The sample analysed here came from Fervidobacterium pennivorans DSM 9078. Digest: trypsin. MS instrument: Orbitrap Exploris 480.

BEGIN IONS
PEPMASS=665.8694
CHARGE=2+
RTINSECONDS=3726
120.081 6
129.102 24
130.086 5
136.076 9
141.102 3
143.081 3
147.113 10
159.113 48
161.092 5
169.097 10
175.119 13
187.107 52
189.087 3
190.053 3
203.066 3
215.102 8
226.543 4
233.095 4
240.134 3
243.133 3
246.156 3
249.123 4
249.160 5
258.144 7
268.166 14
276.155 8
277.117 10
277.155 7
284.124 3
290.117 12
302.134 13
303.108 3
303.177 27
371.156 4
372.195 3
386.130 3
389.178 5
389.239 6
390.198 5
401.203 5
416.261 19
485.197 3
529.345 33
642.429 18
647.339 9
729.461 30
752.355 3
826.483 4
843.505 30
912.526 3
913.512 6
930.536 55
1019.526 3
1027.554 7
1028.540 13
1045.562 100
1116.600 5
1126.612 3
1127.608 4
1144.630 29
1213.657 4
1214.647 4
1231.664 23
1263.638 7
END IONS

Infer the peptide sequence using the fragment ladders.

Precursor m/z 665.8694, charge 2+, neutral mass 1329.724 Da.

y ladder from the C-terminus, baseline water + proton = 19.018:
y1 175.119: +156.101 = R
y2 246.156: +71.037 = A
y3 303.177: +57.021 = G
y4 416.261: +113.084 = L/I
y5 529.345: +113.084 = L/I
y6 642.429: +113.084 = L/I
y7 729.461: +87.032 = S
y8 843.505: +114.044 = N
y9 930.536: +87.031 = S
y10 1045.562: +115.026 = D
y11 1144.630: +99.068 = V
y12 1231.664: +87.034 = S
From the end of the y ladder to the whole peptide (MH+): 99.07 = V

b series, reading in from the N-terminus, initial value a proton (1.007):
b2 187.107: +186.100 = tentatively S + V, order unknown
b4 401.203: +214.096 = tentatively D + V, order unknown

matched_peptide = VSVDSNSILLGAR; calculated_mass = 1329.725 Da. The steps do not tell L from I, so the letters chosen there are not shown by the ladders.

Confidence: 99%
Explained peaks: 159.113 a2; 169.097 b2-H2O; 175.119 y1; 187.107 b2; 203.066 internal-DS; 215.102 internal-VD; 246.156 y2; 268.166 b3-H2O; 284.124 internal-SVD-H2O; 302.134 internal-SVD; 303.177 y3; 401.203 b4; 416.261 y4; 529.345 y5; 642.429 y6; 729.461 y7; 826.483 y8-NH3; 843.505 y8; 912.526 y9-H2O; 913.512 y9-NH3; 930.536 y9; 1027.554 y10-H2O; 1028.540 y10-NH3; 1045.562 y10; 1126.612 y11-H2O; 1127.608 y11-NH3; 1144.630 y11; 1213.657 y12-H2O; 1214.647 y12-NH3; 1231.664 y12